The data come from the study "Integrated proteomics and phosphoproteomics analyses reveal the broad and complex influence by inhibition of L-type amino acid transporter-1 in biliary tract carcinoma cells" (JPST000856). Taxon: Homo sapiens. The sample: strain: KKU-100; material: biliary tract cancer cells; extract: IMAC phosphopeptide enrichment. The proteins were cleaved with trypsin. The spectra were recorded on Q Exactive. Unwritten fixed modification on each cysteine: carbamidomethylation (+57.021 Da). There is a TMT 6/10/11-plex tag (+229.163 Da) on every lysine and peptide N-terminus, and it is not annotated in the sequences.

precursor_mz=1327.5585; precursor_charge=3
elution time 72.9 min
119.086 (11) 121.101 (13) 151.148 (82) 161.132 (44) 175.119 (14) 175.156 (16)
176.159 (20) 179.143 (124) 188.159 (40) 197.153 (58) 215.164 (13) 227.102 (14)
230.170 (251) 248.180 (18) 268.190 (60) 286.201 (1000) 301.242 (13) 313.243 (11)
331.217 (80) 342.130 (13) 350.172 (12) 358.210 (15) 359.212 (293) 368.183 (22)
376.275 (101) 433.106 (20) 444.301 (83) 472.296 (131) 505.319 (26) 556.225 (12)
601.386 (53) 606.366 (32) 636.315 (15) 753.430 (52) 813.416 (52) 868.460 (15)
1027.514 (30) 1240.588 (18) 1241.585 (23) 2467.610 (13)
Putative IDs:
* EIPEDVDM(ox)EEEKES(ph)EDS(ph)DEENDFTEK (0.90)
Modified residues: oxidation on M8, phosphorylation on S14 and phosphorylation on S17 | Chemical formula: C150[13C]12H251N32[15N]3O74P2S | Precursor error: +1.8 ppm | Bond coverage: 10 of 25 | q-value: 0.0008 | Protein: WD repeat-containing protein 75 (WDR75, Q8IWA0)
Fragment assignments:
y1: 376.275
y2: 505.319
y3: 606.366
y4: 753.430
y5: 868.460
y8: 1240.588
b1: 359.212
b2: 472.296
b5: 813.416
b7: 1027.514
a1: 331.217
a2: 444.301
int PED: 342.130
int PEDVD: 556.225
intact tag: 230.170
y8 M+1: 1241.585